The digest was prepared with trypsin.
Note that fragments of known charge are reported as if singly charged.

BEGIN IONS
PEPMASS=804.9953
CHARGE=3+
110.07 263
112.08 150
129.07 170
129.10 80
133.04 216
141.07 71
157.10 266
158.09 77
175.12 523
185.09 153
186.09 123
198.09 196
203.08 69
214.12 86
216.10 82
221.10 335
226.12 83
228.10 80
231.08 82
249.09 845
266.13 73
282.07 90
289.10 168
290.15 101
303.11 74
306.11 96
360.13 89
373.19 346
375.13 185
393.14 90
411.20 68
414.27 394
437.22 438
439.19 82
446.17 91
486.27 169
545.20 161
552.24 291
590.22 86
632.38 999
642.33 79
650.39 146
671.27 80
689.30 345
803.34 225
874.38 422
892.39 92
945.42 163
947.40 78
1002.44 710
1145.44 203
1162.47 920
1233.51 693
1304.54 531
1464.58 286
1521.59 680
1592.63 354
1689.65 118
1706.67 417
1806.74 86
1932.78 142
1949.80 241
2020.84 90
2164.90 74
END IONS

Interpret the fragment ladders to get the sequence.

The precursor is at m/z 804.9953, its charge is 3+, and its neutral mass is 2411.964 Da.

y series, C-terminal residue first, counted from water plus a proton (19.018):
y1 175.12: +156.10 = R
y2 290.15: +115.03 = D
y3 437.22: +147.07 = F
y4 552.24: +115.02 = D
y5 689.30: +137.06 = H
y6 803.34: +114.04 = N
y7 874.38: +71.04 = A
y8 945.42: +71.04 = A
y9 1002.44: +57.02 = G
y10 1162.47: +160.03 = C(+57.02)
y11 1233.51: +71.04 = A
y12 1304.54: +71.03 = A
y13 1464.58: +160.04 = C(+57.02)
y14 1521.59: +57.01 = G
y15 1592.63: +71.04 = A
y16 1706.67: +114.04 = N
y ion 1949.80: +243.13 = a gap that fits D + K, or R + S (order open)
y ion 2020.84: +71.04 = A
y ion 2164.90: +144.06 = a gap that fits G + S (order open)
The whole peptide (MH+) lies 248.07 above the last y ion, matching a gap that fits M(+15.99) + T (order open)

b ions: N-terminus first, starting mass one proton (1.007):
b2 249.09: +248.08 = a gap that fits M(+15.99) + T (order open)
b3 306.11: +57.02 = G
b4 393.14: +87.03 = S
b ion 892.39: +499.25 = unidentified residues

Combined: [248.08]GSA[243.13]NAGC[Carbamidomethyl]AAC[Carbamidomethyl]GAANHDFDR. These steps give only the mass of each gap.

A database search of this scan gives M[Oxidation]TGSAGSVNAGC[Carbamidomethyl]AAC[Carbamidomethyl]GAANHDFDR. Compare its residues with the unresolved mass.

The gap of 248.08 is M[Oxidation]T, calculated 248.083.
The gap of 243.13 is GSV, calculated 243.122.
The peptide's calculated mass is 2411.964 Da.

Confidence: near certain
Interpreted peaks: 175.12 [y(1)+], 290.15 [y(2)+], 437.22 [y(3)+], 552.24 [y(4)+], 689.30 [y(5)+], 803.34 [y(6)+], 874.38 [y(7)+], 945.42 [y(8)+], 1002.44 [y(9)+], 1162.47 [y(10)+], 1233.51 [y(11)+], 1304.54 [y(12)+], 1464.58 [y(13)+], 1521.59 [y(14)+], 1592.63 [y(15)+], 1706.67 [y(16)+], 1949.80 [y(19)+], 2020.84 [y(20)+], 2164.90 [y(22)+], 249.09 [b(2)+], 306.11 [b(3)+], 393.14 [b(4)+], 892.39 [b(10)+], 158.09 [y(1)-NH3+], 1145.44 [y(10)-NH3+], 1689.65 [y(16)-NH3+], 1932.78 [y(19)-NH3+], 185.09 [b(2)-CH4SO+], 231.08 [b(2)-H2O+], 375.13 [b(4)-H2O+], 446.17 [b(5)-H2O+], 590.22 [b(7)-H2O+], 221.10 [a(2)+], 129.07 [internal AG], 186.09 [internal NA], 198.09 [internal GSA-H2O], 214.12 [internal VN], 216.10 [internal GSA], 289.10 [internal AGC[Carbamidomethyl]], 360.13 [internal AGC[Carbamidomethyl]A], 110.07 [immonium H], 133.04 [immonium C(cam)]